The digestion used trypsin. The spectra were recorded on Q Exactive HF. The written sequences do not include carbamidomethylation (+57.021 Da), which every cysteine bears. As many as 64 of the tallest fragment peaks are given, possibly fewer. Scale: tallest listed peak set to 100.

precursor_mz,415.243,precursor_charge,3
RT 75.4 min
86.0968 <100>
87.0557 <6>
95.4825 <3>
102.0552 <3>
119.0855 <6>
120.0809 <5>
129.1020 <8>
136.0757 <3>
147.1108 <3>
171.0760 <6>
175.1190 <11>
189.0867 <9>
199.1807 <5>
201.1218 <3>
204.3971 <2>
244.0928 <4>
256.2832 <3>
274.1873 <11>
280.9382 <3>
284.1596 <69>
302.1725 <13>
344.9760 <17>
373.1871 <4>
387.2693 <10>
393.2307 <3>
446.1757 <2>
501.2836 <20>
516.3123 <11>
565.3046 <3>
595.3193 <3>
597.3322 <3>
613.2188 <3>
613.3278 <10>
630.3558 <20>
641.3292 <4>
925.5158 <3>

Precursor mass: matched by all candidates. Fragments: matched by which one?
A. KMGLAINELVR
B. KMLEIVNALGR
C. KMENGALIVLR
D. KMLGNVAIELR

It's A: KMGLAINELVR.

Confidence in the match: 0.99
Annotated peaks: 86.0968 immonium L/I, 501.2836 b5, 630.3558 y5, 516.3123 y4, 274.1873 y2, 175.1190 y1, 387.2693 y3, 613.3278 y5-NH3, 87.0557 immonium N, 373.1871 int MGLA, 244.0928 int NE, 102.0552 immonium E